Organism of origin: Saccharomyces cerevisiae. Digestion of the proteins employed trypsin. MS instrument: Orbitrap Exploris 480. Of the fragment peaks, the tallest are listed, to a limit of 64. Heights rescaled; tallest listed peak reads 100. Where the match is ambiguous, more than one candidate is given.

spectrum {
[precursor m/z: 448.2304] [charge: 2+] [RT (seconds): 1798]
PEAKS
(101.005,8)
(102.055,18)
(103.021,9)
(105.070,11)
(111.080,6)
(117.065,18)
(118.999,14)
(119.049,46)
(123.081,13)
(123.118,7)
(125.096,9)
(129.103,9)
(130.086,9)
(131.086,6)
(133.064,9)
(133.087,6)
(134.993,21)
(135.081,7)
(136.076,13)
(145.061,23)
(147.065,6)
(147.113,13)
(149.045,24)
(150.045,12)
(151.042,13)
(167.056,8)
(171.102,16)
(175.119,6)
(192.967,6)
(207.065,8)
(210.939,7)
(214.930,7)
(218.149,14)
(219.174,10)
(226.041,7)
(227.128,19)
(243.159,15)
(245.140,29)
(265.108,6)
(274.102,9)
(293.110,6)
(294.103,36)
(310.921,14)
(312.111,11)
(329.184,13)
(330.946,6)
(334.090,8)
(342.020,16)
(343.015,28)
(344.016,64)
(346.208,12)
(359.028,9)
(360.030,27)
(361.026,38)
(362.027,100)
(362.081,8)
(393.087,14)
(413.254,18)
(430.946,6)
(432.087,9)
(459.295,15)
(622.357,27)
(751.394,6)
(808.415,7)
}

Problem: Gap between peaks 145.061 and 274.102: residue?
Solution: The interval measures 129.041 and matches glutamate (E), residue mass 129.043.

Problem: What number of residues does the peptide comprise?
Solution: The peptide has 8 residues.

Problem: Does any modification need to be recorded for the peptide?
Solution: None to report.

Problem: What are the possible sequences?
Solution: SGEYLQAK [very high]

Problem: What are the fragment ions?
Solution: 102.055 -> Imm-E, 117.065 -> a2, 129.103 -> y1-18, 130.086 -> y1-17, 136.076 -> Imm-Y, 145.061 -> b2, 147.113 -> y1, 218.149 -> y2, 274.102 -> b3, 329.184 -> y3-17, 346.208 -> y3, 459.295 -> y4, 622.357 -> y5, 751.394 -> y6, 808.415 -> y7

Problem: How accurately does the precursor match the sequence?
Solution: The calculated m/z equals 448.2296; accordingly, the error equals +1.7 ppm.

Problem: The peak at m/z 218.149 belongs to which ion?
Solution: m/z 218.149 represents y2, namely the last 2 residues (AK), charge 1+.

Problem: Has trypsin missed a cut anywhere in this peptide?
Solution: None were missed.